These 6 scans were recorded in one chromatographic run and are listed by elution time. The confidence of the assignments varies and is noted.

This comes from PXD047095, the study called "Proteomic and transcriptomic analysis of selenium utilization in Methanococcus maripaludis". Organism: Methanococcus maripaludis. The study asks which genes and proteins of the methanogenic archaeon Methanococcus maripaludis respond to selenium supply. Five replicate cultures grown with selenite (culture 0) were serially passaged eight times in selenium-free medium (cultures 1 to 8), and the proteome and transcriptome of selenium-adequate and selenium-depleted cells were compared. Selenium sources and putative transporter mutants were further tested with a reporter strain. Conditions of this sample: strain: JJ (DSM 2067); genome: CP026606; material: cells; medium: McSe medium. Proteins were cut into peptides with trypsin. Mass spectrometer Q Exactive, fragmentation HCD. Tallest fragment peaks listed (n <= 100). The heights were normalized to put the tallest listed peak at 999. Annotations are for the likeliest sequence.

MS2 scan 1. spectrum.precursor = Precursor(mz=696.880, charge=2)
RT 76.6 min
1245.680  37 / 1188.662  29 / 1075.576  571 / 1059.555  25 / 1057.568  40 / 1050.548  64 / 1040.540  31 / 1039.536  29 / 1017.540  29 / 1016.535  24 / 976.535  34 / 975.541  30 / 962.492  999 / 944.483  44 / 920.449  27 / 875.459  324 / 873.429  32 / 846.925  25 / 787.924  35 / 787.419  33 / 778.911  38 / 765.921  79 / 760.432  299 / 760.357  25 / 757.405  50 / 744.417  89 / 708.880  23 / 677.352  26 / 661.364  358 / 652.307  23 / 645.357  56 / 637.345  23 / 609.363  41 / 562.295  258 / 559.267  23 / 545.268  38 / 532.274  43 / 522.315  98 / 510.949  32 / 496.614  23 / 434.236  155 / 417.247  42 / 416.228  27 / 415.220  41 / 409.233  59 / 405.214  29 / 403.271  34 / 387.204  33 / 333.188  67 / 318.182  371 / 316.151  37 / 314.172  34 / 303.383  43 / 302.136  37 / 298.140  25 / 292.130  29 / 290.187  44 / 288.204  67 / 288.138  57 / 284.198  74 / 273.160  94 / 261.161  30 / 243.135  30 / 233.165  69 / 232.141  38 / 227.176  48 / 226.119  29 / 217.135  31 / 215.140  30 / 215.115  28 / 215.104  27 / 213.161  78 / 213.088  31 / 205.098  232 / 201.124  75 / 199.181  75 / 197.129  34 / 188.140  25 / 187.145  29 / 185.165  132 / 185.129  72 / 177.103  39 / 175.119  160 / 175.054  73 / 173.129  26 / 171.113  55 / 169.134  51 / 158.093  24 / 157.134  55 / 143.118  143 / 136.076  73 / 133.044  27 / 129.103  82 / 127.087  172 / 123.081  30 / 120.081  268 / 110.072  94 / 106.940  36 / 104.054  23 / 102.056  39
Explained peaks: nothing assigned
Call: no peptide assigned
Measured neutral mass: 1391.745 Da

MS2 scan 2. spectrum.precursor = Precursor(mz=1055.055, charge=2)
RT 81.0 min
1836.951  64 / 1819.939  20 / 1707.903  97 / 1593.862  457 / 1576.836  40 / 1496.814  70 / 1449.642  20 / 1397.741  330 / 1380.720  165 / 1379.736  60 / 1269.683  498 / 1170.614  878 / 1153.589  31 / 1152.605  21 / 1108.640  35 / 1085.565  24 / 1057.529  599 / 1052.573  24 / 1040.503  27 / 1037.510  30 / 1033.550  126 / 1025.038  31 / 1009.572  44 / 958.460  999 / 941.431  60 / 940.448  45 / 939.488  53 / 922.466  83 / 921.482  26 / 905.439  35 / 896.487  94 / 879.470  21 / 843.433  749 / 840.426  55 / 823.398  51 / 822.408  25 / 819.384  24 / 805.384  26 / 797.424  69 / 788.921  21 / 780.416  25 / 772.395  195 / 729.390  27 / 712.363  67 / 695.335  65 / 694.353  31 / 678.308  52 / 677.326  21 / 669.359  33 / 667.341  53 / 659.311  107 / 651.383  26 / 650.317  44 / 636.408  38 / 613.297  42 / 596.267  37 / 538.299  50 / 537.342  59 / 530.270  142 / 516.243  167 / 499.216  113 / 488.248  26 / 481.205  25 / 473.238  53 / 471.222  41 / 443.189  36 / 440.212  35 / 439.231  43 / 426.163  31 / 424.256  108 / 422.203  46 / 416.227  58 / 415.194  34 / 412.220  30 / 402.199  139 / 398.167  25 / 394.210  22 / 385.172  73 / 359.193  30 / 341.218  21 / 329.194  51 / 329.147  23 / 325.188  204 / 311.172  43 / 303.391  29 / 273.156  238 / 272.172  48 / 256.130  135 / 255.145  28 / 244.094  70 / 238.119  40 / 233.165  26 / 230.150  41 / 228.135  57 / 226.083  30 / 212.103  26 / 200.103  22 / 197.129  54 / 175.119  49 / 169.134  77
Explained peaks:
- 175.119: y1
- 272.172: y2
- 329.194: y3
- 416.227: y4
- 530.270: y5
- 659.311: y6
- 772.395: y7
- 843.433: y8
- 958.460: y9
- 1057.529: y10
- 1170.614: y11
- 1269.683: y12
- 1397.741: y13
- 1496.814: y14
- 1593.862: y15
- 1707.903: y16
- 1836.951: y17
- 273.156: b2
- 402.199: b3
- 516.243: b4
- 613.297: b5
- 712.363: b6
- 840.426: b7
- 939.488: b8
- 1052.573: b9
- 669.359: b12^2
- 940.448: y9-H2O
- 941.431: y9-NH3
- 471.222: y9-NH3^2
- 1040.503: y10-NH3
- 1152.605: y11-H2O
- 1153.589: y11-NH3
- 1379.736: y13-H2O
- 1380.720: y13-NH3
- 1576.836: y15-NH3
- 788.921: y15-NH3^2
- 255.145: b2-H2O
- 256.130: b2-NH3
- 385.172: b3-NH3
- 499.216: b4-NH3
- 596.267: b5-NH3
- 694.353: b6-H2O
- 695.335: b6-NH3
- 822.408: b7-H2O
- 823.398: b7-NH3
- 921.482: b8-H2O
- 922.466: b8-NH3
- 488.248: a4
- 169.134: int PV-CO
- 197.129: int PV
- 212.103: int NP
- 226.083: int EN-H2O
- 228.135: int VQ
- 244.094: int EN
- 311.172: int NPV
- 325.188: int PVQ
- 341.218: int QVL
- 415.194: int K[Carbamyl]EN
- 424.256: int PVQV
- 439.231: int NPVQ
- 440.212: int ENPV
- 537.342: int PVQVL
- 636.408: int PVQVLV
Call: TK[Carbamyl]ENPVQVLVDALENSGPR (prob. 90%)
Chemical formula: C89H149N27O32; Protein's organism: Methanococcus maripaludis; Measured neutral mass: 2108.095 Da; Residues whose order the peaks leave open: T1-K2

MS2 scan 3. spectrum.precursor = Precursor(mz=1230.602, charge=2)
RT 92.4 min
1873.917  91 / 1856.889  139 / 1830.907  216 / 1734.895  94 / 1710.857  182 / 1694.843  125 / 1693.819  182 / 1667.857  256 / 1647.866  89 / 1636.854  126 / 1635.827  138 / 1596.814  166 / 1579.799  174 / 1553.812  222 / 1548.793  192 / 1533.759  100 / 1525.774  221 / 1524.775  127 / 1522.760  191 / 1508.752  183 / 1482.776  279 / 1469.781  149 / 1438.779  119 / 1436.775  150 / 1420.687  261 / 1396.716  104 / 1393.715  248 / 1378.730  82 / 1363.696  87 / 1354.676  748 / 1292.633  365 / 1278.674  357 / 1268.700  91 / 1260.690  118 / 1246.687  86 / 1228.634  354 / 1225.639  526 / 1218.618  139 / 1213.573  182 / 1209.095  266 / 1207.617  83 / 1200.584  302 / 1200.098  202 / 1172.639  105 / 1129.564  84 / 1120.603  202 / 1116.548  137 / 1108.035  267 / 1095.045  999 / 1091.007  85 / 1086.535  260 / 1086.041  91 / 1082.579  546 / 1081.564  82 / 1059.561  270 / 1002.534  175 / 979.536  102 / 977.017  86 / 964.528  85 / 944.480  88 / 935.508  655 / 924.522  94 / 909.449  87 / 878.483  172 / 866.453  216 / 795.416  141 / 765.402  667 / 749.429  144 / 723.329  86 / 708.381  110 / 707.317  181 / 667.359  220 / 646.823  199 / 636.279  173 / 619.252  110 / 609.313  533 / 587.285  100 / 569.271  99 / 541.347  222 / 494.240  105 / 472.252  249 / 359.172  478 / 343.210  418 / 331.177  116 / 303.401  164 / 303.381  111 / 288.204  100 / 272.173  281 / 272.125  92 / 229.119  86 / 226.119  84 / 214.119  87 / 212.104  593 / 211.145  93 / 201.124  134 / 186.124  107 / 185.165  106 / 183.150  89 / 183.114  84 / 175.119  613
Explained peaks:
- 175.119: y1
- 272.173: y2
- 343.210: y3
- 472.252: y4
- 609.313: y5
- 708.381: y6
- 765.402: y7
- 878.483: y8
- 935.508: y9
- 1082.579: y10
- 1525.774: y13
- 1596.814: y14
- 1710.857: y15
- 1873.917: y16
- 1116.548: y19^2
- 229.119: b2
- 587.285: b5
- 1508.752: y13-NH3
- 1579.799: y14-NH3
- 1693.819: y15-NH3
- 1856.889: y16-NH3
- 1108.035: y19-NH3^2
- 569.271: b5-H2O
- 201.124: a2
- 359.172: int PNF
- 636.279: int PNFYN
- 707.317: int PNFYNA
Call: EVPNFYNAKEE[Carbamidomethyl]FGIGVHEAPR (prob. 30%); EVPNFYNAKE[Carbamidomethyl]EFGIGVHEAPR (prob. 25%); EVPNFYNAK[Carbamidomethyl]EEFGIGVHEAPR (prob. 20%)
Measured neutral mass: 2459.189 Da

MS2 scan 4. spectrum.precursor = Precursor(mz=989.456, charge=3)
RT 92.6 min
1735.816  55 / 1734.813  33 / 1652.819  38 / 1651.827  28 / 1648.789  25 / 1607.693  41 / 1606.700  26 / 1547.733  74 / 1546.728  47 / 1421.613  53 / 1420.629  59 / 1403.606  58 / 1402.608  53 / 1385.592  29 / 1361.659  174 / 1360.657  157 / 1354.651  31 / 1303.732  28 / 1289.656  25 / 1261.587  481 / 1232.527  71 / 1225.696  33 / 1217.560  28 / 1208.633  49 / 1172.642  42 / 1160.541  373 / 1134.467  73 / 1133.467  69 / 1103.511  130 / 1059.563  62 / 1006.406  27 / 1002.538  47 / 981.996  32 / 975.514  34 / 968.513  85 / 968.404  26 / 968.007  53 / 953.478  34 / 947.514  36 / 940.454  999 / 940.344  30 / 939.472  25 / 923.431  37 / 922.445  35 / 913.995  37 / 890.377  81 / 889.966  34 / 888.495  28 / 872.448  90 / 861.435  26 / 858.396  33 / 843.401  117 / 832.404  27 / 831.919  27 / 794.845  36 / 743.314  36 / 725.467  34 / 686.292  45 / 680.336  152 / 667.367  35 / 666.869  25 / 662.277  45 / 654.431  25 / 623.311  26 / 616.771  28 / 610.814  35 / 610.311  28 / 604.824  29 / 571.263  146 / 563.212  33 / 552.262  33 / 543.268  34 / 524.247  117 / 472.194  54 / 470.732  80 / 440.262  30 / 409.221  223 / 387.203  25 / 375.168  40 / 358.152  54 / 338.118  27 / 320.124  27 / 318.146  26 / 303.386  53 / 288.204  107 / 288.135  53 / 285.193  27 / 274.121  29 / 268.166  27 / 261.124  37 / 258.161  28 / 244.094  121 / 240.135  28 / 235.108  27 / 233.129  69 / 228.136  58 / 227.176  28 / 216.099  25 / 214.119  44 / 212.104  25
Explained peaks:
- 409.221: y3
- 524.247: y4
- 623.311: y5
- 680.336: y6
- 843.401: y7
- 940.454: y8
- 470.732: y8^2
- 1103.511: y9
- 552.262: y9^2
- 1160.541: y10
- 1261.587: y11
- 1360.657: y12
- 1546.728: y13
- 1734.813: y15
- 358.152: b3
- 472.194: b4
- 571.263: b5
- 686.292: b6
- 743.314: b7
- 890.377: b8
- 1133.467: b10
- 1232.527: b11
- 616.771: b11^2
- 1420.629: b13
- 1606.700: b14
- 922.445: y8-H2O
- 923.431: y8-NH3
- 1402.608: b13-H2O
- 1403.606: b13-NH3
- 794.845: b14-H2O^2
- 543.268: a5
- 214.119: int NV
- 216.099: int N[Deamidated]Q-CO
- 228.136: int QV
- 233.129: int YP-CO
- 235.108: int FS
- 244.094: int N[Deamidated]Q
- 261.124: int YP
- 288.135: int TW
- 318.146: int GYP
- 320.124: int N[Deamidated]GF
- 375.168: int STW
- 387.203: int TWV
- 1134.467: b10+i
- 1361.659: y12+i
- 1547.733: y13+i
- 1607.693: b14+i
- 1735.816: y15+i
Call: GHYNVN[Deamidated]GFN[Deamidated]QVSTWVTGYPYGVDFSR (prob. 60%); GHYNVN[Deamidated]GFNQ[Deamidated]VSTWVTGYPYGVDFSR (prob. 40%)
Protein's organism: Methanococcus maripaludis; Measured neutral mass: 2965.346 Da

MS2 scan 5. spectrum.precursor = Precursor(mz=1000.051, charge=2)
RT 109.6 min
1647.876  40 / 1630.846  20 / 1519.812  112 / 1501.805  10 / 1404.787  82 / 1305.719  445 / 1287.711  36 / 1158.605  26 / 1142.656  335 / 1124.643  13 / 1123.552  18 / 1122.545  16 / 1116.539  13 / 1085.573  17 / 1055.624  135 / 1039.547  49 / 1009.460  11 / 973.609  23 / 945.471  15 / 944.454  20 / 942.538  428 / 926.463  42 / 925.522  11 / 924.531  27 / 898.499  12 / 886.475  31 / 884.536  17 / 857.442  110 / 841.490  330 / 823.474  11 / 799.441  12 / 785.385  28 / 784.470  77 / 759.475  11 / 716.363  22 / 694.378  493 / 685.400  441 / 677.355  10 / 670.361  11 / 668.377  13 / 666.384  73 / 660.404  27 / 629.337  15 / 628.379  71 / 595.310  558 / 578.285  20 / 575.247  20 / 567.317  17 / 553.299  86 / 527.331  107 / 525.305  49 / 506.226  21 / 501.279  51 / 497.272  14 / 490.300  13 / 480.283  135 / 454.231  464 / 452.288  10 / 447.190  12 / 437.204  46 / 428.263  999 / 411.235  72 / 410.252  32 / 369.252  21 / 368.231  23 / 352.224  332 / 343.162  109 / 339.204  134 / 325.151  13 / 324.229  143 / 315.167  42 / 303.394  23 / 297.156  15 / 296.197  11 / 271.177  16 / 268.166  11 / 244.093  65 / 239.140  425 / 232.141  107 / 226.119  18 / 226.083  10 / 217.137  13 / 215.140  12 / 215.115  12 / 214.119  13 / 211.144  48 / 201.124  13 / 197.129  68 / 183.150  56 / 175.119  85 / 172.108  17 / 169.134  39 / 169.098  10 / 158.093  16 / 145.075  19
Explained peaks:
- 175.119: y1
- 232.141: y2
- 428.263: y4
- 527.331: y5
- 628.379: y6
- 685.400: y7
- 784.470: y8
- 841.490: y9
- 942.538: y10
- 1055.624: y11
- 1142.656: y12
- 1305.719: y13
- 1404.787: y14
- 1519.812: y15
- 1647.876: y16
- 239.140: b2
- 352.224: b3
- 480.283: b4
- 595.310: b5
- 694.378: b6
- 857.442: b7
- 1158.605: b10
- 158.093: y1-NH3
- 215.115: y2-NH3
- 410.252: y4-H2O
- 411.235: y4-NH3
- 668.377: y7-NH3
- 823.474: y9-H2O
- 924.531: y10-H2O
- 1124.643: y12-H2O
- 1287.711: y13-H2O
- 1501.805: y15-H2O
- 1630.846: y16-NH3
- 578.285: b5-NH3
- 677.355: b6-NH3
- 926.463: b8-H2O
- 1039.547: b9-H2O
- 211.144: a2
- 324.229: a3
- 452.288: a4
- 567.317: a5
- 666.384: a6
- 169.134: int VP-CO
- 197.129: int VP
- 201.124: int SI
- 214.119: int GVG
- 215.140: int IT
- 244.093: int QD
- 296.197: int VPV
- 315.167: int TGVG
- 339.204: int PIQ
- 343.162: int QDV
- 454.231: int PIQD
- 506.226: int QDVY
- 553.299: int PIQDV
- 716.363: int PIQDVY
Call: [Formyl]-LPIQDVYSITGVGTVPVGR (prob. 90%)
Chemical formula: C90H147N23O28; Protein's organism: Methanococcus maripaludis; Measured neutral mass: 1998.087 Da; Residues whose order the peaks leave open: L1-P2, P16-V17

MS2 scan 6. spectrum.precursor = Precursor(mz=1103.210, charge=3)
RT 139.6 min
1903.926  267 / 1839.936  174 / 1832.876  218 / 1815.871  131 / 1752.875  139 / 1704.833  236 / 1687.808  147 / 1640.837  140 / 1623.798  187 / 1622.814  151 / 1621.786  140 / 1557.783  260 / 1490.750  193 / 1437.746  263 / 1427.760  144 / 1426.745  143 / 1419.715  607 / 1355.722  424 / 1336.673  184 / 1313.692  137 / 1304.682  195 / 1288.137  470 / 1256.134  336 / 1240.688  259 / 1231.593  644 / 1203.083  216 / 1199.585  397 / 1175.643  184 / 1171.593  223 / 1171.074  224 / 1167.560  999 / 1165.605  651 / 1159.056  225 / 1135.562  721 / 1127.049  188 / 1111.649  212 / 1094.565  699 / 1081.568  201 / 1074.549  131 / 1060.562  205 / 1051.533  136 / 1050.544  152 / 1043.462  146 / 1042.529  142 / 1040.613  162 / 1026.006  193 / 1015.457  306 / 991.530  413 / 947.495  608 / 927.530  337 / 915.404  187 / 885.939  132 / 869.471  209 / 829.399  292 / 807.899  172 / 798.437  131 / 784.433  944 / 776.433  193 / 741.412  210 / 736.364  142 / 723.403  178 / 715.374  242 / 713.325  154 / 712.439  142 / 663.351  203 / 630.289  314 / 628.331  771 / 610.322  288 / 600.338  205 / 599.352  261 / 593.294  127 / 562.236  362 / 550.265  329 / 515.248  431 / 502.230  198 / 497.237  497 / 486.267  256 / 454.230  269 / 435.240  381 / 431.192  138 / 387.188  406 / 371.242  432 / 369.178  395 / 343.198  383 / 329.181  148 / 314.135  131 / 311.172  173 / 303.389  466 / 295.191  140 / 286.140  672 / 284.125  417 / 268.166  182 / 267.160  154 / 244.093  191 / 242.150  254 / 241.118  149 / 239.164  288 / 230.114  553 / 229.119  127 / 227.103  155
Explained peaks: nothing assigned
Call: no reliable match
Measured neutral mass: 3306.608 Da